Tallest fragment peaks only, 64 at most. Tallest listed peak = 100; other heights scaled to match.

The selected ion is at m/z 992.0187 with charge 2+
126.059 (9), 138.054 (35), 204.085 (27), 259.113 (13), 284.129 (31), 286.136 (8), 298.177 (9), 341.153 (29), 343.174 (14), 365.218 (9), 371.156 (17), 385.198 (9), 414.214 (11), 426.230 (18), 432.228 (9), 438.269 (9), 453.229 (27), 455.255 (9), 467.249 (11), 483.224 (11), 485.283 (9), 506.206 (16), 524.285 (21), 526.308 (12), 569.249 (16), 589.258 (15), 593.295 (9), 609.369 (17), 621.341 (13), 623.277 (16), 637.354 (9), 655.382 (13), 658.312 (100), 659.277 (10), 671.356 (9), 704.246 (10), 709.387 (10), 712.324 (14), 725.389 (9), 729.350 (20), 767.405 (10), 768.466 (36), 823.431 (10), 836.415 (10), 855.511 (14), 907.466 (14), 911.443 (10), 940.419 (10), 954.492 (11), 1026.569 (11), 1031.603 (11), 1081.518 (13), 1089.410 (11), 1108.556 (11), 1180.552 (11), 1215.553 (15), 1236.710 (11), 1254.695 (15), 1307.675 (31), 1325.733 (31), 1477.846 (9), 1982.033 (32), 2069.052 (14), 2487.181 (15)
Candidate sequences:
1) EVGKQLISGNLDAPEGGLDA 90%
Modified residues: none; Elemental formula: C84H139N23O32; Monoisotopic mass: 1981.9956 Da; Mass error: +13.7 ppm; Matched intensity: 41%; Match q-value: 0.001; Source protein: Integrin beta-2 (ITGB2, P05107); Location: 220-239; Protein's organism: Homo sapiens; Neutral mass: 1982.023 Da; Order not fixed by the main ion series: E1-G3, K4-L6, G9-N10, L11-D12, P14-E15, G16-A20
Interpreted peaks:
int DAP	284.129
b3	286.136
int PEGG	341.153
y5-H2O	414.214
y5	432.228
b5-H2O	524.285
b6-H2O	637.354
b6	655.382
y7	658.312
y8	729.350
b15-H2O^2	767.405
b7	768.466
b8	855.511
b10	1026.569
y13	1215.553
b12-H2O	1236.710
b12	1254.695
b13-H2O	1307.675
b13	1325.733

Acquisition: The sample was taken from Homo sapiens. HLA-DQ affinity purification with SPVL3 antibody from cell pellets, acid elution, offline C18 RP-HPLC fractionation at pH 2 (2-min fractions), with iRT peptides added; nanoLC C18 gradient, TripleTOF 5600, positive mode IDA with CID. Sample details: run type: fraction series; strain: IHW09063; material: HLA-homozygous B lymphoblastoid cells; medium: RPMI with 15% fetal bovine serum and sodium pyruvate; extract: HLA-DQ-bound peptides (SPVL3 antibody affinity eluate); fraction: RP-HPLC fraction 21. Protease: none. Instrument: TripleTOF 5600.